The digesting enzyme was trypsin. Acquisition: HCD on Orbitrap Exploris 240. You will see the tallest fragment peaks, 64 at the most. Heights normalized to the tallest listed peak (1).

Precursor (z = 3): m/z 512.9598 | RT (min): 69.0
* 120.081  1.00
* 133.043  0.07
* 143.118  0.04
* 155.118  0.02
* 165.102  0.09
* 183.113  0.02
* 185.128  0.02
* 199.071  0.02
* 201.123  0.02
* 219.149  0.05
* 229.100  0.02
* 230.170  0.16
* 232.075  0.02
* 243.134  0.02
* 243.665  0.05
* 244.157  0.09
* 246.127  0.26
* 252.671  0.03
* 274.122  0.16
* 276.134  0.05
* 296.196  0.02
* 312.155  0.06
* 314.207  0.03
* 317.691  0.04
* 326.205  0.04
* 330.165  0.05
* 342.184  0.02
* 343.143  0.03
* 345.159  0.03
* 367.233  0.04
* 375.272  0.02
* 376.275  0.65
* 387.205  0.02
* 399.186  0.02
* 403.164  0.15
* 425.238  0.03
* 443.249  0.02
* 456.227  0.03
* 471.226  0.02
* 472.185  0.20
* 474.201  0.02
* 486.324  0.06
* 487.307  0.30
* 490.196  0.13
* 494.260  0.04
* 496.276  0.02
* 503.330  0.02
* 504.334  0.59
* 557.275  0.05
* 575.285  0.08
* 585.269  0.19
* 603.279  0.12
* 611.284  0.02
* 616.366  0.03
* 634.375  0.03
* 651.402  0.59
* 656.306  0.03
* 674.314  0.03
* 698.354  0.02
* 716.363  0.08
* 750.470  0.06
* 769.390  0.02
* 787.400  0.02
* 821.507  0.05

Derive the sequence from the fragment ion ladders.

Precursor m/z 512.9598, charge 3+, neutral mass 1535.858 Da.

Take water plus a proton (19.018) as the start and read the y series from the C-terminus:
y1 376.275: +357.257 = K(+229.16)
y2 504.334: +128.059 = Q
y3 651.402: +147.068 = F
y4 750.470: +99.068 = V
y5 821.507: +71.037 = A
The gap from the last y ion to the whole peptide (MH+) is 715.36, which corresponds to a gap that this step does not resolve

Reading the b ions from the N-terminus, with a proton (1.007) as the start:
b2 274.122: +273.115 = possibly C(+57.02) + L/I, or S + W
b3 403.164: +129.042 = E
b4 490.196: +87.032 = S
b5 603.279: +113.083 = L/I
b6 716.363: +113.084 = L/I
b7 787.400: +71.037 = A

That gives [273.115 Da]ESLLAVFQK[TMT6plex]; these steps do not settle the rest. L stands for leucine or isoleucine, which have the same mass.

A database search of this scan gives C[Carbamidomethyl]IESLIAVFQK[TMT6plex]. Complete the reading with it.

273.115 = C[Carbamidomethyl]I (calculated 273.115)
Its calculated mass is 1535.858 Da, and the precursor gives 1535.858.

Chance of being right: 99%
Fragment annotation: 120.08 immonium F, 133.04 a1, 183.11 int. SL-H2O, 185.13 int. IA, 201.12 int. SL, 230.17 whole tag, 243.13 int. IE, 244.16 y2-NH3 2+, 246.13 a2, 252.67 y2 2+, 274.12 b2, 276.13 int. FQ, 296.20 int. SLI-H2O, 312.16 int. IES-H2O, 314.21 int. SLI, 317.69 y3-NH3 2+, 326.21 y3 2+, 330.17 int. IES, 376.28 y1, 403.16 b3, 443.25 int. IESL, 472.19 b4-H2O, 486.32 y2-H2O, 487.31 y2-NH3, 490.20 b4, 504.33 y2, 575.29 a5, 585.27 b5-H2O, 603.28 b5, 634.38 y3-NH3, 651.40 y3, 698.35 b6-H2O, 716.36 b6, 750.47 y4, 769.39 b7-H2O, 787.40 b7, 821.51 y5